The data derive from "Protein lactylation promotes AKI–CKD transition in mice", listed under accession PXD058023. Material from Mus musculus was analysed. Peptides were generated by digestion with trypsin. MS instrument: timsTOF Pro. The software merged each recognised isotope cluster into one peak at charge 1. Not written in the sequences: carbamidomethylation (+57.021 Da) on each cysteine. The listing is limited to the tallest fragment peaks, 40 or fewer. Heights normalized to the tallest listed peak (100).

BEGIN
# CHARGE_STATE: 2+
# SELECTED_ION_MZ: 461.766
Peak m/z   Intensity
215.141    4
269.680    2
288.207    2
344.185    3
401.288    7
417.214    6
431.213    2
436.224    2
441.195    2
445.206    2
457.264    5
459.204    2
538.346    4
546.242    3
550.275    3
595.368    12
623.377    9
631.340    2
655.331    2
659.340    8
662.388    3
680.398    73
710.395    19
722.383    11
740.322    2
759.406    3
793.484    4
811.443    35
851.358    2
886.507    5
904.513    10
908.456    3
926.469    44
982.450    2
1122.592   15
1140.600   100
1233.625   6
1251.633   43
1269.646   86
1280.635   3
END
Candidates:
1. ELGYK[+86.0368]VK [0.85]
Modifications: hydroxyisobutyrylation on K5; Formula: C43H71N9O13; Theoretical neutral mass: 921.5171 Da; Matched intensity: 19%; Taxon: Mus musculus; Neutral mass: 921.517 Da; Order not shown by the fragments: Y4-K7
Peak identities:
mz,ion
680.398,y5
623.377,y4
659.340,b5-H2O
793.484,y6
215.141,a2
759.406,b6-NH3
445.206,b4-H2O